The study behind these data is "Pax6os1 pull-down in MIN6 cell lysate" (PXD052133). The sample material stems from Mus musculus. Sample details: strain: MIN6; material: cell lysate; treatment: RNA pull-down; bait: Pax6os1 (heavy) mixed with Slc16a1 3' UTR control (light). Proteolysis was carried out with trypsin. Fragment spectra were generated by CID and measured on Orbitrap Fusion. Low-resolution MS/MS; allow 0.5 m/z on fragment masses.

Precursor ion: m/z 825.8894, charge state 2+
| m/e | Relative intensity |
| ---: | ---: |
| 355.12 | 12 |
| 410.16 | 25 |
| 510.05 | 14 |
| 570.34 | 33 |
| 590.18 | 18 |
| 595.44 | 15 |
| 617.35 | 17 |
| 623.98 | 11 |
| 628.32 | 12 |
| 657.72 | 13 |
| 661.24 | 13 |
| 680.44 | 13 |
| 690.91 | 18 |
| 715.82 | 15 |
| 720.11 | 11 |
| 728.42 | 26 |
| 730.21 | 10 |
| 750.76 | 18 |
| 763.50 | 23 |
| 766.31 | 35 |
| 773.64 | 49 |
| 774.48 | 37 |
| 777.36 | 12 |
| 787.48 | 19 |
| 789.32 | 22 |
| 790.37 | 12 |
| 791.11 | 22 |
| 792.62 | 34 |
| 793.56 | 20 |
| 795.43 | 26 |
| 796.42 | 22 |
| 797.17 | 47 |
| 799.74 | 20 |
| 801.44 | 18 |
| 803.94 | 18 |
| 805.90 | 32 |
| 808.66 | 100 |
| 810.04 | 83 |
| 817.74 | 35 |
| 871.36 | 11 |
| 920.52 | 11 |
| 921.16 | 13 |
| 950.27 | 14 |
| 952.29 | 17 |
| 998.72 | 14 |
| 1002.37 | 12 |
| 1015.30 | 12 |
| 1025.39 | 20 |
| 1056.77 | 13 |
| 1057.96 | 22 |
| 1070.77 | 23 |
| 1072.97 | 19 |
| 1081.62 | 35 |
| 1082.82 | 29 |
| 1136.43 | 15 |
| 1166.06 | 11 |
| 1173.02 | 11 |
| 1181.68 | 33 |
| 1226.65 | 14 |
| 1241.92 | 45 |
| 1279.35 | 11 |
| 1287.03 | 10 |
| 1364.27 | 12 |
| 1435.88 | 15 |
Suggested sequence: no peptide assigned
Precursor neutral mass: 1649.764 Da